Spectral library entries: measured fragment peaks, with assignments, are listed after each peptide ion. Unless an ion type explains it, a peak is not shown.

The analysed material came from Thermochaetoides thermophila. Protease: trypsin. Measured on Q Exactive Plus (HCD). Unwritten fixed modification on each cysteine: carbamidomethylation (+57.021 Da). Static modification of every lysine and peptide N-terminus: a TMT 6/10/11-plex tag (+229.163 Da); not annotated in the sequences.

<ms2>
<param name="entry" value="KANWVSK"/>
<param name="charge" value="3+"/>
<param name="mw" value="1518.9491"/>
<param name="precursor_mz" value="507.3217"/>
<mz>159.091 230.170 294.217 329.735 376.275 386.757 463.307 479.796 501.316 501.648 529.330 562.375 572.847 587.428 748.458 772.509 862.498 933.534 958.589 1057.653</mz>
<intensity>6 59 15 14 37 59 100 57 16 57 45 54 12 9 22 14 13 15 8 6</intensity>
<ion>"Imm-W" "intact tag" "b1++" "b2++" "y1" "b3++" "y2" "b4++" "precursor-H2O+++" "precursor-NH3+++" "b5++" "y3" "b6++" "b1" "y4" "b3" "y5" "y6" "b4" "b5"</ion>
</ms2>
How sure: confident, 99%

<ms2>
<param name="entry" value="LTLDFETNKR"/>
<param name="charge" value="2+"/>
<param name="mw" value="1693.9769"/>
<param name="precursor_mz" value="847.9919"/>
<mz>120.080 175.118 230.169 315.258 343.253 444.300 512.291 529.389 532.374 557.384 672.412 676.870 747.468 760.936 838.987 839.483 876.508 948.528 1006.551 1023.576 1138.609 1251.689 1335.711 1352.734</mz>
<intensity>9 14 42 16 26 15 22 3 4 8 45 4 16 6 35 100 5 12 7 50 14 11 4 31</intensity>
<ion>"Imm-F" "y1" "intact tag" "a1" "b1" "b2" "y6++" "a3" "y2" "b3" "b4" "y9++" "y4" "b9++" "precursor-H2O++" "precursor-NH3++" "y5" "b6" "y6-NH3" "y6" "y7" "y8" "y9-NH3" "y9"</ion>
</ms2>
How sure: confident, 99%